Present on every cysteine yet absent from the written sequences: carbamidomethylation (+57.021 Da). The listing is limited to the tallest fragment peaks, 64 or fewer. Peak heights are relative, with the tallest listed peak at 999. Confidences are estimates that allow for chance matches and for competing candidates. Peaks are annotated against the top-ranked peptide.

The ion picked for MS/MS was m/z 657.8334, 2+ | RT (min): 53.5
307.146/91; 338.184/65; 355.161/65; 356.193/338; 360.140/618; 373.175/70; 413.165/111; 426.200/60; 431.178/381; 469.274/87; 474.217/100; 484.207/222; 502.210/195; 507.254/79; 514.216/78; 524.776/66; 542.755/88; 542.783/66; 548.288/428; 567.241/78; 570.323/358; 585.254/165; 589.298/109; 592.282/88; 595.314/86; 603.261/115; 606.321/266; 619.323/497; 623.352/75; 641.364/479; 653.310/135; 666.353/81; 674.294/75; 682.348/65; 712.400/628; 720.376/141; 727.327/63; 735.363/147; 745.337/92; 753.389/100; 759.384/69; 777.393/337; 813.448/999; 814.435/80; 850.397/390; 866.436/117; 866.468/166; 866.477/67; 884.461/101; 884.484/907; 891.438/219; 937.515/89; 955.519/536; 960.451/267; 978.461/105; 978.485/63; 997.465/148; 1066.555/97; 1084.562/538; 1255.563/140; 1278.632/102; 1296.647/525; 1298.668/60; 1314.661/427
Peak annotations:
- y3 +HSL, 356.193
- y4 +L, 469.274
- y5 +T, 570.323
- y6 +A, 641.364
- y7 +A, 712.400
- y8 +T, 813.448
- y9 +A, 884.484
- y10 +A, 955.519
- y11 +E, 1084.562
- y11++, 542.783
- b3 +TEE, 360.140
- b4 +A, 431.178
- b5 +A, 502.210
- b6 +T, 603.261
- b7 +A, 674.294
- b8 +A, 745.337
- b12++, 592.282
- y3-H2O, 338.184
- y6-H2O, 623.352
- y9-H2O, 866.477
- y10-H2O, 937.515
- y11-H2O, 1066.555
- b4-H2O, 413.165
- b5-H2O, 484.207
- b6-H2O, 585.254
- b8-H2O, 727.327
- a5, 474.217
Proposed peptide: TEEAATAATLHSL (0.99)
Formula: C55H91N15O22; Precursor error: +4.5 ppm; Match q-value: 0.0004; Source protein: Minor capsid protein (A0A6M4B9U3); Position in protein: 105-117; Peptide ends: one end was not made by the enzyme; Residues the ladder does not order: T1-E2, H11-S12

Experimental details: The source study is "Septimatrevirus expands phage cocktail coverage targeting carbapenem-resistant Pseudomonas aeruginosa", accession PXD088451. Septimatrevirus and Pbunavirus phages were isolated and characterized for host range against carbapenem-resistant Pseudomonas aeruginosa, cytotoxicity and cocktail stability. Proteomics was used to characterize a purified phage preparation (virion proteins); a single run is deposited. Enzymatic digestion was performed using trypsin. Source instrument: timsTOF HT.